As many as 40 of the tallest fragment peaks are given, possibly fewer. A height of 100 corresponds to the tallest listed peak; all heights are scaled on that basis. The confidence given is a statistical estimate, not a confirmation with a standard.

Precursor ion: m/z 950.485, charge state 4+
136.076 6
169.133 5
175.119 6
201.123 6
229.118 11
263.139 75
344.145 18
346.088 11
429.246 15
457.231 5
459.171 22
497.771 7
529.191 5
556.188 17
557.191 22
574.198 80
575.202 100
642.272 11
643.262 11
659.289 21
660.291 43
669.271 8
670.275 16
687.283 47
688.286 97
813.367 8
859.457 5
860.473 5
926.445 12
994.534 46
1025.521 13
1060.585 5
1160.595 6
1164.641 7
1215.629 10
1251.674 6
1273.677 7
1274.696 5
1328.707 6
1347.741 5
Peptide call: ESPVDADVIVPVPDGGTPAALGYAQQSGIPFEYGIIR - low, 60%
Interpreted peaks: y(1) = 175.119, y(8) = 994.534, y(8)^2+ = 497.771, y(10) = 1164.641, y(11) = 1251.674, b(8) = 813.367, b(9) = 926.445, b(10) = 1025.521, immonium Y = 136.076

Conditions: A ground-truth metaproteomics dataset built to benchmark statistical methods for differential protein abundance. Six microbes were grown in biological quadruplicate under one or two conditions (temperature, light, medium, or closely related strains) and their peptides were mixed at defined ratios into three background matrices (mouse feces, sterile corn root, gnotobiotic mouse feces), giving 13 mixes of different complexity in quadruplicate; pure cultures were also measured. Digestion of the proteins employed trypsin. MS instrument: Orbitrap Exploris 480 | fragmentation: HCD.